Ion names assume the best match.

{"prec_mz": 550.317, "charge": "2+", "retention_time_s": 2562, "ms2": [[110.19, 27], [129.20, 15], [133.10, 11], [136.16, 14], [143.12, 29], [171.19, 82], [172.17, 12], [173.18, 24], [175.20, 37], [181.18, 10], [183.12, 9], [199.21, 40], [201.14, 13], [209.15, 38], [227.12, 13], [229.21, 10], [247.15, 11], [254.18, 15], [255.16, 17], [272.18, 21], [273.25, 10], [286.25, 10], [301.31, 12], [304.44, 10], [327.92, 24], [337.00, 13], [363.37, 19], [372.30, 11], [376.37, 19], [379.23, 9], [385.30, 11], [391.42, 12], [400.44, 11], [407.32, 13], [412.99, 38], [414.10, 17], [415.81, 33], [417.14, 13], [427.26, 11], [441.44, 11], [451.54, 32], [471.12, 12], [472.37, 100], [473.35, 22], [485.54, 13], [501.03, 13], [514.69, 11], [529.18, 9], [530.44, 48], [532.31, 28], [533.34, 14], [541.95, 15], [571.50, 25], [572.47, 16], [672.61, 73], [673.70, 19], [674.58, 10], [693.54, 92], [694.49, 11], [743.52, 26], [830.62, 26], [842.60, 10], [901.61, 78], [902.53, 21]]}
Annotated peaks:
* 110.19 = imm H
* 136.16 = imm Y
* 171.19 = a2
* 175.20 = y1
* 181.18 = b2-H2O
* 199.21 = b2
* 407.32 = b4
* 415.81 = y6 2+
* 451.54 = y7 2+
* 501.03 = y8 2+
* 530.44 = y4
* 693.54 = y5
* 694.49 = y5 M+1
* 830.62 = y6
* 901.61 = y7
* 902.53 = y7 M+1
Match: VVAHYLIER
Chance of being right: 99%
Other possibilities: nothing close
Molecular formula: C51H82N14O13
Calculated monoisotopic mass: 1098.6186 Da
Share of listed intensity explained: 39%
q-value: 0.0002
From protein: Ribonuclease R (rnr, Q9RXG0)
Position in protein: 463-471
Observed mass: 1098.619 Da
Order not shown by the fragments: L6-E8

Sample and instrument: The sample comes from Deinococcus radiodurans R1 = ATCC 13939 = DSM 20539. Sample details: strain: R1 (ATCC 13939); material: whole-cell lysate; genotype: wild type; treatment: 8-oxoG-modified RNA bait; medium: TGY; time: harvested at OD600 0.8; extract: RNA affinity pull-down eluate. Enzyme: trypsin. Ions fragmented via HCD. Low-resolution MS/MS; allow 0.5 m/z on fragment masses.